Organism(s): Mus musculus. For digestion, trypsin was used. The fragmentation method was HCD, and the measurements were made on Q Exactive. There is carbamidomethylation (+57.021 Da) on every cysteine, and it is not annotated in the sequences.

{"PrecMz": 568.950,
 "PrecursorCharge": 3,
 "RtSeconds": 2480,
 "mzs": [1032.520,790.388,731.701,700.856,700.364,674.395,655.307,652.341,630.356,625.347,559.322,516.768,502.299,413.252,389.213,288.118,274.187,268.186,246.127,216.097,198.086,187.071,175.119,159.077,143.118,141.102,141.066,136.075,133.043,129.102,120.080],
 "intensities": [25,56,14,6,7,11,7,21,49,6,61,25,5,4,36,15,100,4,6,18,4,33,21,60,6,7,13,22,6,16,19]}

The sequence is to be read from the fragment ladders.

Precursor neutral mass is 1703.828 Da (m/z 568.950, charge state 3+).

From the C-terminus, the y series, with water plus one proton (19.018) as its origin:
y1 175.119: +156.101 = R
y2 274.187: +99.068 = V
y3 389.213: +115.026 = D
y4 502.299: +113.086 = L/I
y5 559.322: +57.023 = G
y6 630.356: +71.034 = A
y7 790.388: +160.032 = C(+57.02)
y(n) 1032.520: +242.132 = possibly E + L/I, or K + N (order not shown)
Delta (MH+ - last y): 672.32 = a gap of unknown composition

b series, reading in from the N-terminus, initial value a proton (1.007):
b(n) 187.071: +186.064 = possibly W, or A + D, or E + G (order not shown)
b(n) 288.118: +101.047 = T

b 288.118 plus y 1032.520 differs from the neutral mass plus two protons by 385.20 = a gap of unknown composition

These singly charged ions give only part of the sequence: [gap 186.064]T[gap 385.20][gap 242.132]CAGLDVR. Read L as L or I.

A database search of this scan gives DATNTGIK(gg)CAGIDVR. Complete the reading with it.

186.064: DA, 186.064 by calculation
385.20: NTGI, 385.196 by calculation
242.132: K(gg), 242.138 by calculation
The whole peptide comes to 1703.826 Da, against 1703.828 measured.

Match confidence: secure, 99%
Assigned peaks: 175.119 y1 +R | 274.187 y2 +V | 389.213 y3 +D | 502.299 y4 +I | 559.322 y5 +G | 630.356 y6 +A | 790.388 y7 +C | 1032.520 y8 +K(gg) | 516.768 y8^2 | 652.341 y11^2 +TGI | 187.071 b2 +DA | 288.118 b3 +T | 700.364 y12-18^2 | 700.856 y12-17^2 | 655.307 b7-18 | 159.077 a2 | 198.086 internal TN-18 | 216.097 internal TN | 413.252 internal GIK(gg) | 133.043 imm. C(cam)